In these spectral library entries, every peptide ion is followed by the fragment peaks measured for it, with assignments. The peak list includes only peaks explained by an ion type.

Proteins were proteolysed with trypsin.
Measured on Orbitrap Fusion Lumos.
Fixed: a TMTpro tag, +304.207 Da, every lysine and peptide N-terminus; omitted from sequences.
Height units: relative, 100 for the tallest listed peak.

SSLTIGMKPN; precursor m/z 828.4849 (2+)
{305.214, 22} <intact tag>
{392.245, 16} <b1>
{479.278, 11} <b2>
{530.360, 7} <int(KP)>
{564.363, 8} <a3>
{592.361, 15} <b3>
{621.370, 19} <int(GMK)>
{662.415, 14} <y3>
{675.397, 7} <b4-18>
{693.409, 38} <b4>
{713.931, 100} <b8^2>
{734.453, 7} <int(IGMK)>
{788.485, 13} <b5-18>
{806.493, 31} <b5>
{819.478, 8} <parent-18^2>
{819.971, 51} <parent-17^2>
{833.447, 9} <y5-17>
{850.475, 34} <y5>
{863.514, 31} <b6>
{966.561, 6} <a7>
{994.555, 19} <b7>
{1064.609, 8} <y7>
{1264.730, 6} <y9>
Probability correct: 99%

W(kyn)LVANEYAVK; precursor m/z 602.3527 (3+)
{136.075, 28} <imm. Y>
{244.092, 6} <int(NE)>
{305.214, 8} <intact tag>
{315.130, 10} <int(ANE)>
{451.319, 100} <y1>
{495.288, 19} <b1>
{550.386, 55} <y2>
{608.371, 47} <b2>
{621.424, 56} <y3>
{707.438, 45} <b3>
{778.474, 36} <b4>
{784.488, 17} <y4>
{892.521, 9} <b5>
{1021.557, 23} <b6>
Probability correct: 90%

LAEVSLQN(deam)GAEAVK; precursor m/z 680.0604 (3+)
{242.150, 7} <int(LQ)>
{244.093, 11} <int(QN(deam))>
{301.114, 9} <int(QN(deam)G)>
{357.176, 7} <int(LQN(deam))>
{402.743, 16} <y5-17^2>
{418.297, 19} <b1>
{451.319, 100} <y1>
{489.333, 16} <b2>
{550.388, 63} <y2>
{609.338, 9} <y9-17^2>
{618.377, 53} <b3>
{621.425, 55} <y3>
{689.453, 7} <a4>
{717.446, 58} <b4>
{732.458, 7} <y4-18>
{750.468, 35} <y4>
{786.467, 52} <b5-18>
{804.478, 62} <b5>
{821.503, 6} <y5>
{878.528, 11} <y6>
{899.548, 25} <b6-18>
{917.566, 26} <b6>
{993.553, 12} <y7>
{1045.619, 11} <b7>
{1160.653, 9} <b8>
Probability correct: 99%

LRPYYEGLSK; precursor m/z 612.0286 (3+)
{305.214, 48} <intact tag>
{418.298, 22} <b1>
{451.319, 100} <y1>
{538.351, 38} <y2>
{557.370, 30} <b2-17>
{592.330, 16} <b7^2>
{708.455, 30} <y4>
{817.486, 22} <b4-17>
Probability correct: 99%

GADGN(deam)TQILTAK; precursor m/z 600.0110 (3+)
{305.213, 10} <intact tag>
{362.235, 8} <b1>
{433.272, 21} <b2>
{451.319, 77} <y1>
{522.356, 67} <y2>
{548.299, 47} <b3>
{605.321, 34} <b4>
{605.387, 5} <y3-18>
{623.403, 100} <y3>
{718.479, 11} <y4-18>
{720.347, 48} <b5>
{736.487, 45} <y4>
{803.386, 33} <b6-18>
{821.394, 43} <b6>
{849.571, 6} <y5>
{921.456, 12} <a7>
{931.441, 13} <b7-18>
{949.452, 82} <b7>
{1062.531, 13} <b8>
Probability correct: 99%

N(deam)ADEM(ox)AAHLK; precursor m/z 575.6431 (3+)
{110.071, 73} <imm. H>
{305.214, 18} <intact tag>
{351.236, 51} <y3^2>
{420.241, 43} <b1>
{451.320, 100} <y1>
{491.279, 14} <b2>
{554.309, 59} <parent-64^3>
{564.406, 84} <y2>
{606.307, 41} <b3>
{701.464, 49} <y3>
{735.349, 48} <b4>
{882.384, 17} <b5>
{889.421, 15} <b6-64>
{953.419, 17} <b6>
{960.460, 53} <b7-64>
Probability correct: 99%